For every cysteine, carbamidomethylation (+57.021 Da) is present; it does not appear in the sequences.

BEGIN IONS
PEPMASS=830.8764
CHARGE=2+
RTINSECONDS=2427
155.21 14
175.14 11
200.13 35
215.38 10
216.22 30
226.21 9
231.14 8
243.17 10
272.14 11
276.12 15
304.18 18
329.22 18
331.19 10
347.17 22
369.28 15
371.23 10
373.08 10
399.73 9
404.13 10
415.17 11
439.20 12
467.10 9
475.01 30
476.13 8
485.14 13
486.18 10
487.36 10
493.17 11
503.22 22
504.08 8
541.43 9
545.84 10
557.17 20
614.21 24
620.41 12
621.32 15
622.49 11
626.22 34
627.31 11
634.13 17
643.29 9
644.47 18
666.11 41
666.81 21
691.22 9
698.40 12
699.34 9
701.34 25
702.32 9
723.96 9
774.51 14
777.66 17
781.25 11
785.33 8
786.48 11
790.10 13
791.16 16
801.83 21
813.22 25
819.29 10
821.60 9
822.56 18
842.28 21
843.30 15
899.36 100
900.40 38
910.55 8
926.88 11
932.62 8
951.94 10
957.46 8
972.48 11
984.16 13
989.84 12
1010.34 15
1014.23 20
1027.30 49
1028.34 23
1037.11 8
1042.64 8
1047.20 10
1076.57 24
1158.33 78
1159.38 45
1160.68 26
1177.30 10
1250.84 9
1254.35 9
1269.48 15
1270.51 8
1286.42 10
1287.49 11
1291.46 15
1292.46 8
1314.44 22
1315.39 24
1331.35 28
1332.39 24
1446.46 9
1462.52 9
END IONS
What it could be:
1. AQM(ox)GVMQGPMGPMGPR (0.99)
Molecular formula: C67H113N21O20S4 | Share of listed intensity explained: 38% | Bonds covered: 12 of 15 | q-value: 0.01 | Measured neutral mass: 1659.738 Da | Order not fixed by the main ion series: A1-Q2, P9-M10, P12-M13
Marked peaks:
899.36: y9
1158.33: y11
1027.30: y10
1159.38: y11 isotope
900.40: y9 isotope
200.13: b2
1315.39: b13-NH3
614.21: y6
1028.34: y10 isotope
1314.44: y13 or b13-H2O
503.22: b5
347.17: b3
842.28: y8
557.17: y5
329.22: y3
634.13: b6
1010.34: y10-NH3
485.14: b5-H2O
272.14: y2
175.14: y1
1047.20: b10
404.13: b4
819.29: b8
504.08: b5 isotope

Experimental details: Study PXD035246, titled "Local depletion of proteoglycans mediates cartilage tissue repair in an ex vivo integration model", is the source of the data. The sample analysed here came from Sus scrofa domesticus. Sample conditions: material: articular cartilage explant; medium: SILAC DMEM with 10% dialyzed FBS, heavy arginine and lysine. Peptides were produced with trypsin as the protease. Recorded with HCD fragmentation (instrument: Orbitrap Fusion Lumos). Fragment tolerance: 0.5 m/z.